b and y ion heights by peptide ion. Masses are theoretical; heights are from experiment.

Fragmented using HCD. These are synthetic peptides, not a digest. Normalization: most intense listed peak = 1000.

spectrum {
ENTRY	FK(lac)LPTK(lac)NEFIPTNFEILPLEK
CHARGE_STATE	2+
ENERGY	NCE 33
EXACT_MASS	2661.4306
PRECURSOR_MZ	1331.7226
147.113 ... 51 = y1, 276.155 ... 147 = y2,
348.192 ... 717 = b2, 389.239 ... 63 = y3,
461.276 ... 267 = b3, 486.292 ... 1000 = y4,
599.376 ... 304 = y5, 712.460 ... 117 = y6,
841.503 ... 84 = y7, 911.475 ... 40 = b14²⁺,
988.571 ... 36 = y8, 1101.588 ... 29 = y18²⁺,
1102.614 ... 49 = y9, 1249.646 ... 52 = b9,
1300.715 ... 830 = y11, 1362.730 ... 39 = b10,
1413.799 ... 100 = y12, 1560.867 ... 80 = y13,
1689.910 ... 32 = y14
}

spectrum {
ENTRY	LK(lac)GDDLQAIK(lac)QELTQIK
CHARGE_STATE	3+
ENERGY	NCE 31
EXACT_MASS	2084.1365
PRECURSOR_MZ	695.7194
147.113 ... 307 = y1, 260.197 ... 194 = y2,
314.207 ... 308 = b2, 357.687 ... 23 = b6²⁺,
371.229 ... 208 = b3, 388.255 ... 58 = y3,
421.716 ... 58 = b7²⁺, 457.235 ... 29 = b8²⁺,
486.256 ... 67 = b4, 489.303 ... 121 = y4,
601.283 ... 39 = b5, 602.387 ... 43 = y5,
677.864 ... 32 = b11²⁺, 731.430 ... 131 = y6,
742.938 ... 86 = y12²⁺, 886.475 ... 1000 = y15²⁺,
913.463 ... 285 = b8, 986.534 ... 381 = y16²⁺,
1026.547 ... 17 = b9, 1371.784 ... 13 = y11,
1714.922 ... 7 = y14
}

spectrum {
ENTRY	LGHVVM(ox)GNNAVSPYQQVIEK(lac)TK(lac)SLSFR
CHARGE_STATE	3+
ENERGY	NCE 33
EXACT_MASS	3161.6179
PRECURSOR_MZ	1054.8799
175.119 ... 486 = y1, 308.172 ... 272 = b3,
322.187 ... 235 = y2, 407.240 ... 238 = b4,
409.219 ... 404 = y3, 505.248 ... 122 = b10²⁺,
506.309 ... 326 = b5, 609.336 ... 522 = y5,
653.344 ... 113 = b6, 809.452 ... 476 = y6,
910.499 ... 503 = y7, 938.451 ... 187 = b9,
1009.488 ... 253 = b10, 1108.557 ... 449 = b11,
1110.615 ... 539 = y8, 1177.594 ... 271 = b21²⁺,
1195.589 ... 283 = b12, 1239.658 ... 1000 = y9,
1352.742 ... 996 = y10, 1451.810 ... 375 = y11,
1579.869 ... 231 = y12, 1707.928 ... 106 = y13
}

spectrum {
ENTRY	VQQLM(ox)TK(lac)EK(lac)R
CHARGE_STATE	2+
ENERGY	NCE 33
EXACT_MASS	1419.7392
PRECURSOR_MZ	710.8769
175.119 ... 1000 = y1, 228.134 ... 938 = b2,
356.193 ... 416 = b3, 375.235 ... 273 = y2,
504.278 ... 283 = y3, 704.394 ... 238 = y4,
805.441 ... 461 = y5, 952.477 ... 441 = y6,
1065.561 ... 403 = y7, 1193.620 ... 481 = y8
}

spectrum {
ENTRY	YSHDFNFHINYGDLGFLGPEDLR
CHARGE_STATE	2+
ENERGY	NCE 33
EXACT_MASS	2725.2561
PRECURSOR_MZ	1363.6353
175.119 ... 209 = y1, 288.203 ... 1000 = y2,
388.162 ... 125 = b3, 403.230 ... 67 = y3,
503.188 ... 273 = b4, 629.325 ... 133 = y5,
650.257 ... 95 = b5, 686.347 ... 314 = y6,
764.300 ... 151 = b6, 799.431 ... 157 = y7,
911.368 ... 209 = b7, 946.499 ... 82 = y8,
1003.521 ... 168 = y9, 1048.427 ... 352 = b8,
1116.605 ... 487 = y10, 1161.511 ... 144 = b9,
1231.632 ... 51 = y11, 1238.588 ... 87 = y21²⁺,
1275.554 ... 106 = b10, 1276.579 ... 39 = b22²⁺,
1288.653 ... 265 = y12, 1451.717 ... 188 = y13,
1565.759 ... 429 = y14, 1610.666 ... 63 = b13,
1678.844 ... 251 = y15, 1815.902 ... 209 = y16,
1962.971 ... 69 = y17
}

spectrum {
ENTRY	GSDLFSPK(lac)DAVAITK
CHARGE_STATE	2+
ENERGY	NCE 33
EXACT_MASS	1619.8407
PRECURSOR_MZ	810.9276
147.113 ... 639 = y1, 248.160 ... 281 = y2,
260.088 ... 822 = b3, 373.172 ... 550 = b4,
432.282 ... 377 = y4, 507.795 ... 339 = y9²⁺,
602.387 ... 203 = y6, 1014.583 ... 1000 = y9,
1101.615 ... 912 = y10, 1248.683 ... 353 = y11
}

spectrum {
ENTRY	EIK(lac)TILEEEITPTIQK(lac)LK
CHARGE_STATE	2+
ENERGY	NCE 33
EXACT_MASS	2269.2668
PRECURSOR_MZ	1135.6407
147.113 ... 395 = y1, 243.134 ... 228 = b2,
260.197 ... 257 = y2, 443.250 ... 303 = b3,
588.372 ... 296 = y4, 899.556 ... 1000 = y7,
1000.604 ... 381 = y8, 1113.688 ... 270 = y9,
1242.730 ... 328 = y10, 1371.773 ... 373 = y11,
1500.816 ... 441 = y12
}

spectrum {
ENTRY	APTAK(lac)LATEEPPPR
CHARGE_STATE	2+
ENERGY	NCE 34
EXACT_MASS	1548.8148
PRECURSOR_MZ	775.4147
169.097 ... 137 = b2, 175.119 ... 1000 = y1,
270.145 ... 212 = b3, 272.172 ... 217 = y2,
466.277 ... 619 = y4, 541.298 ... 141 = b5,
825.410 ... 323 = y7, 896.447 ... 356 = y8,
1009.531 ... 551 = y9, 1381.732 ... 158 = y12
}

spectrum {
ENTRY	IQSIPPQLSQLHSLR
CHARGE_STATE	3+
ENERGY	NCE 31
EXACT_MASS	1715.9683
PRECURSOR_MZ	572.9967
175.119 ... 291 = y1, 242.150 ... 266 = b2,
256.651 ... 11 = y4²⁺, 288.203 ... 76 = y2,
329.182 ... 135 = b3, 375.235 ... 37 = y3,
377.222 ... 14 = y6²⁺, 477.280 ... 9 = y8²⁺,
512.294 ... 46 = y4, 539.319 ... 6 = b5,
541.309 ... 48 = y9²⁺, 589.836 ... 199 = y10²⁺,
625.378 ... 57 = y5, 638.362 ... 1000 = y11²⁺,
671.878 ... 29 = b12²⁺, 738.420 ... 15 = y13²⁺,
753.437 ... 39 = y6, 764.430 ... 4 = b7,
802.449 ... 193 = y14²⁺, 840.469 ... 42 = y7,
953.553 ... 70 = y8, 964.546 ... 11 = b9,
1081.611 ... 36 = y9, 1178.664 ... 42 = y10,
1275.717 ... 55 = y11
}

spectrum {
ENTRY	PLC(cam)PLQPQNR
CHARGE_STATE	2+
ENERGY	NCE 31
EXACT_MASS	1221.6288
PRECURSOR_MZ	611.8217
175.119 ... 278 = y1, 211.144 ... 549 = b2,
289.162 ... 17 = y2, 371.175 ... 558 = b3,
378.212 ... 25 = y6²⁺, 417.220 ... 24 = y3,
426.738 ... 111 = y7²⁺, 506.753 ... 92 = y8²⁺,
514.273 ... 617 = y4, 563.295 ... 193 = y9²⁺,
581.312 ... 37 = b5, 642.332 ... 179 = y5,
709.370 ... 36 = b6, 755.416 ... 84 = y6,
852.469 ... 1000 = y7, 1012.499 ... 386 = y8,
1125.583 ... 42 = y9
}

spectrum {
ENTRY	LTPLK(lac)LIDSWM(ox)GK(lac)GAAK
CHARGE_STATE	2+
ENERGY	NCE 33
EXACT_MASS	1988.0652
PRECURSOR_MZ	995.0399
147.113 ... 137 = y1, 215.139 ... 205 = b2,
218.150 ... 191 = y2, 289.187 ... 91 = y3,
312.192 ... 95 = b3, 346.208 ... 494 = y4,
425.276 ... 38 = b4, 546.325 ... 121 = y5,
603.346 ... 517 = y6, 625.392 ... 260 = b5,
738.476 ... 130 = b6, 750.381 ... 260 = y7,
782.906 ... 55 = y13²⁺, 887.974 ... 293 = y15²⁺,
936.461 ... 268 = y8, 1023.493 ... 566 = y9,
1138.520 ... 1000 = y10, 1251.604 ... 892 = y11,
1364.688 ... 825 = y12, 1564.804 ... 282 = y13,
1677.888 ... 53 = y14, 1774.941 ... 72 = y15
}

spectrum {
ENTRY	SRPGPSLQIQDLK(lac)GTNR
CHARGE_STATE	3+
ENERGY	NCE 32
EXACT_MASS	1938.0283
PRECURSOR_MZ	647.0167
175.119 ... 1000 = y1, 289.162 ... 95 = y2,
291.653 ... 39 = b6²⁺, 324.177 ... 74 = y5²⁺,
348.195 ... 142 = b7²⁺, 380.719 ... 82 = y6²⁺,
390.210 ... 102 = y3, 447.231 ... 548 = y4,
468.767 ... 7 = b9²⁺, 582.299 ... 228 = b6,
590.309 ... 113 = b11²⁺, 695.383 ... 131 = b7,
746.910 ... 42 = b13²⁺, 760.431 ... 419 = y6,
775.420 ... 151 = b14²⁺, 823.442 ... 378 = b8,
825.944 ... 455 = b15²⁺, 848.455 ... 152 = y15²⁺,
875.458 ... 637 = y7, 882.966 ... 9 = b16²⁺,
926.505 ... 9 = y16²⁺, 936.526 ... 130 = b9,
1003.517 ... 278 = y8, 1064.585 ... 61 = b10,
1116.601 ... 50 = y9, 1179.612 ... 5 = b11,
1292.696 ... 46 = b12, 1444.775 ... 14 = y12
}

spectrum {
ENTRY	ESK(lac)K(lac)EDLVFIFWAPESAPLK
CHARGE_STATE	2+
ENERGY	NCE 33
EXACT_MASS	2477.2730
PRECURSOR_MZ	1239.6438
147.113 ... 71 = y1, 260.197 ... 42 = y2,
357.250 ... 489 = y3, 417.198 ... 135 = b3,
428.287 ... 126 = y4, 515.319 ... 161 = y5,
617.314 ... 89 = b4, 644.361 ... 26 = y6,
741.414 ... 1000 = y7, 746.357 ... 35 = b5,
812.451 ... 409 = y8, 861.384 ... 66 = b6,
974.468 ... 75 = b7, 998.531 ... 244 = y9,
1073.536 ... 55 = b8, 1145.599 ... 463 = y10,
1220.604 ... 46 = b9, 1258.683 ... 194 = y11,
1405.751 ... 390 = y12, 1504.820 ... 108 = y13,
1617.904 ... 35 = y14, 1732.931 ... 41 = y15,
1861.974 ... 39 = y16
}